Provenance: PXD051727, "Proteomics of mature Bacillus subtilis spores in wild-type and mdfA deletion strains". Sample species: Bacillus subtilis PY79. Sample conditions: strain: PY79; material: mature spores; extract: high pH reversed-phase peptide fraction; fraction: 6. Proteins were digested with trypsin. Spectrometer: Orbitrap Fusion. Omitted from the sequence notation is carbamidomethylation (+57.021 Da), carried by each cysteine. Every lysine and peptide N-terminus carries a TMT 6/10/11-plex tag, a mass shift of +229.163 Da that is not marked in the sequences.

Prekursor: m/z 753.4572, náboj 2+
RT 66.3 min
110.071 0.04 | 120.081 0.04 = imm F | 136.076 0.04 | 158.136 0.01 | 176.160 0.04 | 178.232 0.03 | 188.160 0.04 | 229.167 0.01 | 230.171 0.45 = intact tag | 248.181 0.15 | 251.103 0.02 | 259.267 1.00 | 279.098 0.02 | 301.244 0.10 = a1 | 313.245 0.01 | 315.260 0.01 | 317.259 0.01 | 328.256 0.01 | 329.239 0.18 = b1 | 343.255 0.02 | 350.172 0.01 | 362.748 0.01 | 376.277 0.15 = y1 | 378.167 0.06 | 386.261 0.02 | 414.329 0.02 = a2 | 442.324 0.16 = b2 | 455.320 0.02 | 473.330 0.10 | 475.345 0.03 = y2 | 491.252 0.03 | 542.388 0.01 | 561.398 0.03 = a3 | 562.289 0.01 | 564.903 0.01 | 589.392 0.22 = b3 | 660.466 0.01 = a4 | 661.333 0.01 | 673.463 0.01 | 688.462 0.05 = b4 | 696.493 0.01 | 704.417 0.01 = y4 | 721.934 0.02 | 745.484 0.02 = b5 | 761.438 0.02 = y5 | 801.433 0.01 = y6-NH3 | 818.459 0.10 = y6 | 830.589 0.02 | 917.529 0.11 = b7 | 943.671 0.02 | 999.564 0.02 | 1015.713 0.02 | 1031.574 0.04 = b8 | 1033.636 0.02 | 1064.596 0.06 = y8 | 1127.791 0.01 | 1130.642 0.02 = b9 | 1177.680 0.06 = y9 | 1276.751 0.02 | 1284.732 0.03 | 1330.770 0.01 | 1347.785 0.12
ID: VLFVGGDNVK [0.99]
Formula: C64[13C]8H118N14[15N]2O18
Intensity explained: 47%
Cleavages seen: 9 of 9
Protein: Large ribosomal subunit protein bL21 (rplU, P26908)
Protein positions: 38-47
Species: Bacillus subtilis